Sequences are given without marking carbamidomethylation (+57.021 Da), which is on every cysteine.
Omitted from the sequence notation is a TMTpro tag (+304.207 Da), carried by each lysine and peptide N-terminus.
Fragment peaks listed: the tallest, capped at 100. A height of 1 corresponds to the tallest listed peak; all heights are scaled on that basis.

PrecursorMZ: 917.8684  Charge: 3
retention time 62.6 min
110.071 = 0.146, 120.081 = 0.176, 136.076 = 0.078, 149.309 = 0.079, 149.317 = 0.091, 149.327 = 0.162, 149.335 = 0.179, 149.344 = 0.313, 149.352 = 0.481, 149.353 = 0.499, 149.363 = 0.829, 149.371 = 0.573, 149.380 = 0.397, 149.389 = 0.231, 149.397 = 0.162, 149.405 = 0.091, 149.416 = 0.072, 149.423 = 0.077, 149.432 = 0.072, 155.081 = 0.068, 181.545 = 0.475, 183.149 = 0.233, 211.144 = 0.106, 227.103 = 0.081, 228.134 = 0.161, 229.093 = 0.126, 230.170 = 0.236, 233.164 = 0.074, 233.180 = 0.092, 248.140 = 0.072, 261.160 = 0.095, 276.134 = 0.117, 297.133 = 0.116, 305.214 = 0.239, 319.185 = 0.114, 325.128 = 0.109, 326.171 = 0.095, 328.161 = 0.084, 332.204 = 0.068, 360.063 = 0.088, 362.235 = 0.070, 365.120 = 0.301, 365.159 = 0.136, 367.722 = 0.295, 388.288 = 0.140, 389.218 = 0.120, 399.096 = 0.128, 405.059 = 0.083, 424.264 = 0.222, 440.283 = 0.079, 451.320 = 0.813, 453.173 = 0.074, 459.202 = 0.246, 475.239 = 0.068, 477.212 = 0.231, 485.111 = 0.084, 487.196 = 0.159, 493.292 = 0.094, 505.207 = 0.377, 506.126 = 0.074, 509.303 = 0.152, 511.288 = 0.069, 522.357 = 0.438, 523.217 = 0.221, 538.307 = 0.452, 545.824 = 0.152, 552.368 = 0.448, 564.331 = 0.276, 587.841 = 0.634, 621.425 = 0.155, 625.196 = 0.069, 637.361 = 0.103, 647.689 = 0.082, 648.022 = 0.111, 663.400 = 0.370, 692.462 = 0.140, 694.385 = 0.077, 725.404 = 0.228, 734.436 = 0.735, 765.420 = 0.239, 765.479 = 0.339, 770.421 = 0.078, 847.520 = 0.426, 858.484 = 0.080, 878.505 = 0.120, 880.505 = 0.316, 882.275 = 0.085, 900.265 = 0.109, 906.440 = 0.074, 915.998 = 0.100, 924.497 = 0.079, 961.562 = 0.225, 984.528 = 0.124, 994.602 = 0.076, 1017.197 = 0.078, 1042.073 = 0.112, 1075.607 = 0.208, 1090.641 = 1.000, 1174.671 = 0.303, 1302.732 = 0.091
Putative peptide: STAVALNNVQFLVPIDGGVTK [0.99]
Chemical formula: C112[13C]14H209N27[15N]4O36
Theoretical neutral mass: 2750.5828 Da
Bonds covered: 14 of 20
Protein match: SH3-containing GRB2-like protein 3-interacting protein 1 (Sgip1, Q8VD37)
Location: 693-713
Peptide ends: one end was not made by the enzyme
Residues whose order the peaks leave open: S1-T2, F11-V13, P14-I15, G17-V19
Annotation:
F immonium	120.081
intact tag	305.214
internal-PID	326.171
internal-NNV	328.161
internal-QFL	389.218
y1	451.320
b2	493.292
y8^2+	545.824
y2	552.368
b3	564.331
b4	663.400
b5	734.436
y5	765.479
b6	847.520
y6	880.505
b7	961.562
b8	1075.607
y8	1090.641
b9	1174.671
b10	1302.732

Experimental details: The sample was taken from Mus musculus. Experimental condition: material: cerebellum; tmt mix: wild type and Fmr1 knockout. The sample was digested using trypsin. MS instrument: Orbitrap Eclipse | fragmentation: HCD.